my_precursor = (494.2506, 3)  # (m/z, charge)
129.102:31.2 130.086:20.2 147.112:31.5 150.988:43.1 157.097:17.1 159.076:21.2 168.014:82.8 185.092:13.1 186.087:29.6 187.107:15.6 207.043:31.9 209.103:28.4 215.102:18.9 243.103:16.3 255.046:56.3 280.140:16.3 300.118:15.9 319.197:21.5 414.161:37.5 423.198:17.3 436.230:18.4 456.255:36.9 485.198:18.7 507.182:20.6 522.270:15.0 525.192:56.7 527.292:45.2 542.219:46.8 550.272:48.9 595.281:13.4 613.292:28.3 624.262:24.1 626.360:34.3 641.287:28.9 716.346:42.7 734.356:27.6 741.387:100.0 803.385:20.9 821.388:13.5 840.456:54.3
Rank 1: PSDNAGVVDVAHATK
ID confidence: 0.99
Chemical formula: C62H101N19O23; Calculated mass: 1479.7318 Da; Intensity explained: 63%; Backbone bonds with an ion: 12 of 14; Protein: Uncharacterized protein (AXG93_399s1250, A0A176WL04); Position in protein: 1314-1328; Taxon: Marchantia polymorpha; Precursor neutral mass: 1479.730 Da; Residues the ladder does not order: P1-S2, A13-T14
Fragment annotation: 129.102: y1-H2O; 130.086: y1-NH3; 147.112: y1; 157.097: a2; 185.092: b2; 186.087: internal-NA; 187.107: internal-VD-CO; 209.103: internal-AH; 215.102: internal-VD; 280.140: internal-AHA; 300.118: b3; 319.197: y3; 414.161: b4; 423.198: internal-DVAH; 456.255: y4; 485.198: b5; 525.192: b6-NH3; 527.292: y5; 542.219: b6; 613.292: a7; 624.262: b7-NH3; 626.360: y6; 641.287: b7; 741.387: y7; 840.456: y8

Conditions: The biological material was derived from Marchantia polymorpha. The protein sample was treated with trypsin for digestion. The instrument in this experiment was Orbitrap Exploris 480; ions were fragmented by HCD.